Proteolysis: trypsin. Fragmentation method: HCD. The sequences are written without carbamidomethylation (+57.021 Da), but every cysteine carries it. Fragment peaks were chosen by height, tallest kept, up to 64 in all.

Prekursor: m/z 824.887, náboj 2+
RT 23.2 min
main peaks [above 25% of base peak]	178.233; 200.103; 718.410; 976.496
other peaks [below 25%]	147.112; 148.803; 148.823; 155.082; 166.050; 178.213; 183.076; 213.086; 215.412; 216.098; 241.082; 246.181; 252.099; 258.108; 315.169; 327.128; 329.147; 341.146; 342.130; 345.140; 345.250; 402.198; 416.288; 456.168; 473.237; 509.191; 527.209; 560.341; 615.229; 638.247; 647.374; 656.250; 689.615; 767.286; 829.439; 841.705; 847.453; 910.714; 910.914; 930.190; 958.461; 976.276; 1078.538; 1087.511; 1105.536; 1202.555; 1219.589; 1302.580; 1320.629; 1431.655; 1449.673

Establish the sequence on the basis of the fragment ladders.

Neutral mass 1647.759 Da (precursor m/z 824.887, 2+).

Beginning at water plus a proton (19.018), read the y ions from the C-terminus:
y1 147.112: +128.094 = K
y2 246.181: +99.069 = V
y3 345.250: +99.069 = V
y4 416.288: +71.038 = A
y6 560.341: +144.053 = possibly G + S
y7 647.374: +87.033 = S
y8 718.410: +71.036 = A
y9 847.453: +129.043 = E
y10 976.496: +129.043 = E
y11 1105.536: +129.040 = E
y12 1219.589: +114.053 = N
y13 1320.629: +101.040 = T
y14 1449.673: +129.044 = E
Gap from the last y ion to MH+: 199.09 = possibly A + Q

b ladder (N-terminus first), start = proton (1.007):
b2 200.103: +199.096 = possibly A + Q
b3 329.147: +129.044 = E

So far the sequence reads (199.096 Da)ETNEEEAS(144.053 Da)AVVK, with masses in place of the unread parts.

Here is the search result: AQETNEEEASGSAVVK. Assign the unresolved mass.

199.096 = AQ (calculated 199.096)
144.053 = GS (calculated 144.053)
The whole peptide comes to 1647.759 Da, against 1647.759 measured.

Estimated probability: 99%
Assigned peaks: 200.103: b2 | 976.496: y10 | 718.410: y8 | 847.453: y9 | 246.181: y2 | 183.076: b2-NH3 | 647.374: y7 | 1320.629: y13 | 1105.536: y11 | 560.341: y6 | 1219.589: y12 | 1449.673: y14 | 329.147: b3 | 147.112: y1 | 416.288: y4 | 216.098: TN internal | 345.250: y3 | 1202.555: y12-NH3 | 829.439: y9-H2O | 327.128: ETN-H2O internal | 1431.655: y14-H2O | 258.108: QE internal | 656.250: b6-NH3 | 345.140: ETN internal | 527.209: b5-NH3 | 315.169: GSAV internal